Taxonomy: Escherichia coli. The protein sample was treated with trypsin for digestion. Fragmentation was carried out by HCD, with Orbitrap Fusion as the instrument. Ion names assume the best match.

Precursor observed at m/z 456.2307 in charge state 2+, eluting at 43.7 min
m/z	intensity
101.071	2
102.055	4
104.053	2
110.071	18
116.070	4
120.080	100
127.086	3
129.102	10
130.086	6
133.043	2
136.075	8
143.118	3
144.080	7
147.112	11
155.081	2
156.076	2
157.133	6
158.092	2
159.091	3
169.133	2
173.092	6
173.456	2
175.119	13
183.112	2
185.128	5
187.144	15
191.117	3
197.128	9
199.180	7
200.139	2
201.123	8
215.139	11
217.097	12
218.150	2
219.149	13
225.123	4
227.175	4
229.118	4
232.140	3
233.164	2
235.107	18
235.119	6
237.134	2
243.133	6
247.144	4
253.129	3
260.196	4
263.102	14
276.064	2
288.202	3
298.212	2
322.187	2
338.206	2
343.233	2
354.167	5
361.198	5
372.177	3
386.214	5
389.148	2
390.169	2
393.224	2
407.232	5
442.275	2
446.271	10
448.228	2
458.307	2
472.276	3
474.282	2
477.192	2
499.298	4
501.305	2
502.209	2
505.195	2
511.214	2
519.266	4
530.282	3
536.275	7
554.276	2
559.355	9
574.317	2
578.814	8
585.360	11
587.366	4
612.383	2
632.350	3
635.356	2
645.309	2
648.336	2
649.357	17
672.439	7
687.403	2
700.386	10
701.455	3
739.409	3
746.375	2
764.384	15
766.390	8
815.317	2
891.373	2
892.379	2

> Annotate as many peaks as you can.
147.112 [y1], 260.196 [y2], 407.232 [y3], 536.275 [y4], 649.357 [y5], 764.384 [y6], 263.102 [b2], 129.102 [y1-H2O], 130.086 [y1-NH3], 343.233 [y3-CH4SO], 472.276 [y4-CH4SO], 585.360 [y5-CH4SO], 700.386 [y6-CH4SO], 746.375 [y6-H2O], 235.107 [a2], 390.169 [internal LEM[Oxidation]], 505.195 [internal DLEM[Oxidation]], 102.055 [E immonium], 104.053 [M immonium], 120.080 [F immonium]

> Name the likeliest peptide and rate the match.
FDLEM[Oxidation]LK
Assignment confidence: very high

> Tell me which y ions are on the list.
y1, y2, y3, y4, y5 and y6.

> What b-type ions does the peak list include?
b2.

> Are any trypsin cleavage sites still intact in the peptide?
No site was missed.

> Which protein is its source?
Protein HdeD (hdeD, P0AET6), residues 12 to 18.